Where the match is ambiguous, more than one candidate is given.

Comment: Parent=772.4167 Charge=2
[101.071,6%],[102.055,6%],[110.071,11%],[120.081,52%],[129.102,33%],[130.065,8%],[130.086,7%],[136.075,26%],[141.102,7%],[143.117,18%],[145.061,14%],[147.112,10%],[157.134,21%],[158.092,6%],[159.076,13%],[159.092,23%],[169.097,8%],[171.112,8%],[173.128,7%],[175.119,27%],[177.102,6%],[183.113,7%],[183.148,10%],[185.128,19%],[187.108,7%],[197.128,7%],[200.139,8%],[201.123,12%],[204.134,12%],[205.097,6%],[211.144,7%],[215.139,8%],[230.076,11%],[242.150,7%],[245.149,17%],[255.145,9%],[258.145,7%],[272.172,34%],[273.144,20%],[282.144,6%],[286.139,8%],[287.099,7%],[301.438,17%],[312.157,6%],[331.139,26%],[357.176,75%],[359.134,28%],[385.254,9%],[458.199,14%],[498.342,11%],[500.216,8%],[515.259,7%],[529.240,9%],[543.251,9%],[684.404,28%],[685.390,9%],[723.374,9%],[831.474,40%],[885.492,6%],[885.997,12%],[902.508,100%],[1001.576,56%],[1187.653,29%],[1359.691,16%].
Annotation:
175.119	y1
272.172	y2
385.254	y3
498.342	y4
684.404	y6
831.474	y7
902.508	y8
1001.576	y9
1187.653	y10
1359.691	y11
185.128	b2
357.176	b3
543.251	b4
158.092	y1-NH3
255.145	y2-NH3
885.492	y8-NH3
157.134	a2
515.259	a4
143.117	int VA-CO
171.112	int VA
177.102	int FG-CO
183.148	int IP-CO
205.097	int FG
211.144	int IP
258.145	int ID(+57.02)-CO
286.139	int ID(+57.02)
331.139	int D(+57.02)W-CO
359.134	int D(+57.02)W
458.199	int D(+57.02)WV
529.240	int D(+57.02)WVA
102.055	immonium E
120.081	immonium F
159.092	immonium W
ID: AID(+57.02)WVAFGEIIPR
Confidence: 75%
Close rivals: (+57.02)-AIDWVAFGEIIPR (confidence 15%)
The peaks do not settle the modification site.
Source protein: ATP synthase peripheral stalk subunit d (ATP5PD, A0A9L0TAI0)
Protein positions: 48-60
Organism: Equus caballus
Measured neutral mass: 1542.819 Da

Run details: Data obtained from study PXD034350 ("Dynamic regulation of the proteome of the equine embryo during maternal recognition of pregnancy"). Source organism: Equus caballus. Sample conditions: material: embryo (conceptus). Proteolysis: trypsin. These are HCD spectra acquired on Q Exactive HF.